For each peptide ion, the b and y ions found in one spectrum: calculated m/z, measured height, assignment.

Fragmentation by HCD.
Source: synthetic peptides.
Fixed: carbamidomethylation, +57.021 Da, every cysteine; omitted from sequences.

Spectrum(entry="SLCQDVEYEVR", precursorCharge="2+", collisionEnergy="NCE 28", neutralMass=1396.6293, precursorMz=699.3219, peakList=[(175.119,12,"y1"),(201.123,21,"b2"),(274.187,14,"y2"),(361.154,25,"b3"),(403.230,18,"y3"),(489.213,3,"b4"),(519.249,3,"y8²⁺"),(566.293,37,"y4"),(599.264,100,"y9²⁺"),(604.240,9,"b5"),(655.806,3,"y10²⁺"),(695.336,65,"y5"),(703.308,4,"b6"),(794.404,38,"y6"),(832.351,2,"b7"),(909.431,80,"y7"),(995.414,1,"b8"),(1037.490,61,"y8"),(1124.456,1,"b9"),(1197.521,43,"y9")])

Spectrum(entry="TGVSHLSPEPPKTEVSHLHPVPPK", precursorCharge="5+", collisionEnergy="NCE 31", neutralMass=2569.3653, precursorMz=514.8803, peakList=[(147.113,13,"y1"),(159.076,16,"b2"),(171.113,3,"y3²⁺"),(241.622,3,"b5²⁺"),(244.166,22,"y2"),(258.145,3,"b3"),(269.173,2,"y5²⁺"),(337.703,6,"y6²⁺"),(341.218,100,"y3"),(341.680,6,"b7²⁺"),(390.206,4,"b8²⁺"),(454.727,3,"b9²⁺"),(482.236,7,"b5"),(503.254,2,"b10²⁺"),(522.631,5,"y14³⁺"),(537.340,14,"y5"),(554.982,46,"y15³⁺"),(555.825,3,"y10²⁺"),(615.828,2,"b12²⁺"),(620.346,3,"y11²⁺"),(630.348,9,"y17³⁺"),(659.358,9,"y18³⁺"),(666.351,2,"b13²⁺"),(670.870,9,"y12²⁺"),(674.398,5,"y6"),(678.685,3,"b19³⁺"),(682.352,25,"b7"),(697.053,2,"y19³⁺"),(711.036,8,"b20³⁺"),(771.750,2,"y21³⁺"),(776.410,2,"b22³⁺"),(779.405,3,"b8"),(783.444,7,"y14²⁺"),(831.970,12,"y15²⁺"),(892.452,3,"b17²⁺"),(908.447,6,"b9"),(945.018,2,"y17²⁺"),(948.994,2,"b18²⁺")])

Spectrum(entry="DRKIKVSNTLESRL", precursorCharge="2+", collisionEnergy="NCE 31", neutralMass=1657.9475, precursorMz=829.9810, peakList=[(272.135,8,"b2"),(375.235,30,"y3"),(400.230,4,"b3"),(504.278,1,"y4"),(513.314,3,"b4"),(521.804,1,"b9²⁺"),(578.346,2,"b10²⁺"),(617.362,2,"y5"),(641.409,2,"b5"),(642.867,4,"b11²⁺"),(686.383,2,"b12²⁺"),(694.417,3,"y12²⁺"),(718.409,1,"y6"),(740.478,2,"b6"),(764.434,24,"b13²⁺"),(772.468,100,"y13²⁺"),(832.452,2,"y7"),(919.484,7,"y8"),(1018.553,6,"y9"),(1146.648,8,"y10"),(1155.684,1,"b10"),(1259.732,4,"y11"),(1284.727,12,"b11"),(1387.827,5,"y12")])

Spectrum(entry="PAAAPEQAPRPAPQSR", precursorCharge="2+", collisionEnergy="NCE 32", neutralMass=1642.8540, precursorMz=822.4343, peakList=[(169.097,38,"b2"),(175.119,41,"y1"),(240.134,100,"b3"),(262.151,7,"y2"),(311.171,62,"b4"),(408.224,2,"b5"),(454.757,7,"y8²⁺"),(487.262,15,"y4"),(490.275,9,"y9²⁺"),(495.262,2,"b10²⁺"),(537.267,7,"b6"),(554.305,58,"y10²⁺"),(655.352,40,"y6"),(665.325,9,"b7"),(667.352,29,"y12²⁺"),(702.871,14,"y13²⁺"),(736.362,11,"b8"),(738.389,13,"y14²⁺"),(773.908,7,"y15²⁺"),(908.506,9,"y8"),(979.543,3,"y9"),(989.516,12,"b10"),(1107.602,3,"y10"),(1157.606,4,"b12"),(1333.697,6,"y12"),(1382.718,2,"b14"),(1469.750,3,"b15")])

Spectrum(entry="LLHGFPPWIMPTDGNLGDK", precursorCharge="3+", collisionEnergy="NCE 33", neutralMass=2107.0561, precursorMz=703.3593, peakList=[(147.113,12,"y1"),(227.175,7,"b2"),(262.140,2,"y2"),(319.161,3,"y3"),(333.192,12,"b6²⁺"),(364.234,2,"b3"),(381.719,15,"b7²⁺"),(421.256,3,"b4"),(432.245,7,"y4"),(458.722,35,"y9²⁺"),(474.758,15,"b8²⁺"),(524.242,6,"y10²⁺"),(531.300,5,"b9²⁺"),(546.288,2,"y5"),(568.324,31,"b5"),(603.310,23,"y6"),(665.377,16,"b6"),(718.337,17,"y7"),(762.430,5,"b7"),(819.384,20,"y8"),(916.437,100,"y9"),(948.509,56,"b8"),(1047.478,22,"y10"),(1061.593,16,"b9"),(1160.562,2,"y11")])

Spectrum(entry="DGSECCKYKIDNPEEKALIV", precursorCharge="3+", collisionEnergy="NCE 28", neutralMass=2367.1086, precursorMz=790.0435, peakList=[(118.086,35,"y1"),(173.056,16,"b2"),(231.170,100,"y2"),(260.088,28,"b3"),(389.130,15,"b4"),(449.766,36,"y8²⁺"),(506.787,4,"y9²⁺"),(543.386,9,"y5"),(549.161,8,"b5"),(564.726,21,"b9²⁺"),(621.268,56,"b10²⁺"),(672.429,9,"y6"),(678.782,87,"b11²⁺"),(709.192,5,"b6"),(735.803,48,"b12²⁺"),(837.287,10,"b7"),(848.851,27,"b14²⁺"),(898.524,44,"y8"),(910.485,6,"y15²⁺"),(913.372,41,"b15²⁺"),(977.419,43,"b16²⁺"),(1000.350,33,"b8"),(1012.938,65,"b17²⁺"),(1069.480,86,"b18²⁺"),(1126.022,9,"b19²⁺"),(1127.048,9,"y19²⁺"),(1127.594,10,"y10"),(1128.445,10,"b9"),(1241.529,5,"b10"),(1356.556,7,"b11")])